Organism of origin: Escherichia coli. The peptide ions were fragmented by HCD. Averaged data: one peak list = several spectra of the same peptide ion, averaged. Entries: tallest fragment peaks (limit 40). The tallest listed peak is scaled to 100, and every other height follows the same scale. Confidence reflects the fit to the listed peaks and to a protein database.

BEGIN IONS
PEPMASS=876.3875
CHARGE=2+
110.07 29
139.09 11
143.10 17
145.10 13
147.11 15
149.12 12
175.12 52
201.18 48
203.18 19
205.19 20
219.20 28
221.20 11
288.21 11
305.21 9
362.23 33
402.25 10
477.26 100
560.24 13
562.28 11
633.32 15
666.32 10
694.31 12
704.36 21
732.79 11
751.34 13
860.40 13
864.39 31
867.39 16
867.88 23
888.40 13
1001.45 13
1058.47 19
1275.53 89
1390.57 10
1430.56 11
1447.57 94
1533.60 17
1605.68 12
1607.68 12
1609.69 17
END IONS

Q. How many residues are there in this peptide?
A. It has 13 residues.

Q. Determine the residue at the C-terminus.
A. R, that is, arginine.

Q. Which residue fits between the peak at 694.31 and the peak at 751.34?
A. The gap amounts to 57.03; the matching residue is glycine (G) at residue mass 57.02.

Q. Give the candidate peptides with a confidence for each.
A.
1. [iTRAQ8plex]-GDGC[Carbamidomethyl]GHC[Carbamidomethyl]AAC[Carbamidomethyl]NLR: 0.99

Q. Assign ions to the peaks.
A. imm. H = 110.07, y1 = 175.12, y2 = 288.21, cleaved tag = 305.21, b1 = 362.23, y3 = 402.25, b2 = 477.26, b8++ = 560.24, y4 = 562.28, y5 = 633.32, a4 = 666.32, b4 = 694.31, y6 = 704.36, b11++ = 732.79, b5 = 751.34, a6 = 860.40, y7 = 864.39, precursor-H2O++ = 867.39, precursor-NH3++ = 867.88, b6 = 888.40, y8 = 1001.45, y9 = 1058.47, y11 = 1275.53, y12 = 1390.57, b11-NH3 = 1447.57

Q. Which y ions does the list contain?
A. y1, y2, y3, y4, y5, y6, y7, y8, y9, y11 and y12.